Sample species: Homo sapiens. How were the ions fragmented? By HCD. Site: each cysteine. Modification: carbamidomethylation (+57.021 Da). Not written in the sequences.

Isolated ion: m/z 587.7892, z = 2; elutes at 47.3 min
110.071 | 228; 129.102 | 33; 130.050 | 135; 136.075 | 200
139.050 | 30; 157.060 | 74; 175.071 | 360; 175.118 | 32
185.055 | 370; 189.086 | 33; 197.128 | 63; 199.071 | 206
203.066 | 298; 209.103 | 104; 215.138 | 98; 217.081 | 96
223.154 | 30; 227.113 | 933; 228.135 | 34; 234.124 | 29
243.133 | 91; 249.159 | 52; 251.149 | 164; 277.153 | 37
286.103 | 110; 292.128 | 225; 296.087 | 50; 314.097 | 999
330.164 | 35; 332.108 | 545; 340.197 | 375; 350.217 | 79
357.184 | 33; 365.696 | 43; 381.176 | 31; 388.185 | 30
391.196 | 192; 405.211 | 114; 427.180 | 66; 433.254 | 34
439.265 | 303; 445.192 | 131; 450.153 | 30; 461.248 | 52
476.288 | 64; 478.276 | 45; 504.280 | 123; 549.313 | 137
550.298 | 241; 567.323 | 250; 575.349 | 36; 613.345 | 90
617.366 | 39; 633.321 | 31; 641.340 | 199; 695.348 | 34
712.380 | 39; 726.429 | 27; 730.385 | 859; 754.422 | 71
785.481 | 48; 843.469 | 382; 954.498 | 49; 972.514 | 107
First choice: DSELYQVLHA
Assignment confidence: near certain
Modified residues: none; Formula: C52H79N13O18; Matched intensity: 85%; Protein's organism: Homo sapiens; Observed mass: 1173.564 Da
Labelled peaks:
m/z 110.07: immonium H
m/z 136.08: immonium Y
m/z 175.07: a2+
m/z 185.06: b2-H2O+
m/z 189.09: int SE-CO
m/z 199.07: int SE-H2O
m/z 203.07: b2+
m/z 209.10: y2-H2O+
m/z 215.14: int EL-CO
m/z 217.08: int SE
m/z 223.15: int LH-CO
m/z 227.11: y2+
m/z 228.14: int QV
m/z 243.13: int EL
m/z 249.16: int LY-CO
m/z 251.15: int LH
m/z 277.15: int LY
m/z 292.13: int YQ
m/z 314.10: b3-H2O+
m/z 330.16: int SEL
m/z 332.11: b3+
m/z 340.20: y3+
m/z 350.22: int VLH
m/z 357.18: y6-NH3++
m/z 365.70: y6++
m/z 391.20: int YQV
m/z 405.21: int LYQ
m/z 427.18: b4-H2O+
m/z 439.27: y4+
m/z 445.19: b4+
m/z 478.28: int QVLH
m/z 504.28: int LYQV
m/z 550.30: y5-NH3+
m/z 567.32: y5+
m/z 730.39: y6+
m/z 843.47: y7+
m/z 954.50: y8-H2O+
m/z 972.51: y8+